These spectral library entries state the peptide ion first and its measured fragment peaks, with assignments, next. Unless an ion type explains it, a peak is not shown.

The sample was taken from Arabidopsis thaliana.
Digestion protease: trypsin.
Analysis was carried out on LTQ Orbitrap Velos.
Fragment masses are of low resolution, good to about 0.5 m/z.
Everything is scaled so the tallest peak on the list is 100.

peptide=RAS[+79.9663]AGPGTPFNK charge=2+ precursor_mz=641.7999
297.16=1% b3-H3PO4
368.16=1% b4-H3PO4
425.29=1% b5-H3PO4
592.91=100% prec-H3PO4++
606.31=3% y5
680.32=3% b8-H3PO4
681.24=2% b8-H3PO4 13C
817.49=2% y8
888.39=2% y9
Assignment confidence: 99%

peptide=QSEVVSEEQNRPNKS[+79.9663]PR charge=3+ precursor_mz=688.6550
272.14=27% y2
439.27=8% y3
644.30=54% b11++ or y10-H2O++
656.45=46% prec-H3PO4+++
712.55=43% y12-H3PO4++
761.50=100% y12++
847.97=25% b15-H3PO4++
968.44=8% y16++
Assignment confidence: 98%